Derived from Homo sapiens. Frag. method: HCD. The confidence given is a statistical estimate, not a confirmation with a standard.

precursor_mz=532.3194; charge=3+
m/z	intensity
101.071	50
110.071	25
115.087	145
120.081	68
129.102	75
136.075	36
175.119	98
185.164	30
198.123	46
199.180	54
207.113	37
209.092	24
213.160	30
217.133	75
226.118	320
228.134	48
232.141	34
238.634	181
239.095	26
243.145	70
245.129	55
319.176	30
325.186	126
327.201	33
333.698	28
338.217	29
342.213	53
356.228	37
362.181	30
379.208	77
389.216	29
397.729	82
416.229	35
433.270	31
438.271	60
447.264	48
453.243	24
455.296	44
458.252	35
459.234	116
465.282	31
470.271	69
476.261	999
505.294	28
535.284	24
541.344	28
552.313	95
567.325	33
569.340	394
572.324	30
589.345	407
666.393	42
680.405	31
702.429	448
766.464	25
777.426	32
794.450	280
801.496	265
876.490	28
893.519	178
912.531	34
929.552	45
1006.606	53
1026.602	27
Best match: NKLNVPQVLLPFGR (high, 99%)
Modifications: none
Molecular formula: C74H123N21O18
Precursor mass error: +0.5 ppm
Intensity explained: 88%
Bonds covered: 12 of 13
Species: Homo sapiens
Stretches of unproven order: N1-K2
Peak annotations: y4 476.261; y6 702.429; y5 589.345; b5 569.340; b2-NH3 226.118; b7 794.450; y7 801.496; y4++ 238.634; b8 893.519; b6-NH3++ 325.186; y4-NH3 459.234; y1 175.119; b5-NH3 552.313; b7++ 397.729; y3 379.208; internal-PF-CO 217.133; b2 243.145; b4 470.271; Imm-F 120.081; internal-PQVL 438.271; internal-PF 245.129; b9 1006.606; Imm-Q 101.071; internal-LN 228.134; b8++ 447.264; y8 929.552; internal-KLNV 455.296; b6 666.393; b3 356.228; y4-H2O 458.252; y8-NH3 912.531; y2 232.141; internal-LNV 327.201; b7-NH3 777.426; y8++ 465.282; y5-NH3 572.324; y3-NH3 362.181; internal-VL-CO 185.164; internal-VL 213.160; b7-NH3++ 389.216; b3-H2O 338.217; y9-NH3++ 505.294; b6++ 333.698; b8-NH3 876.490; a5 541.344; y9 1026.602; b4-NH3 453.243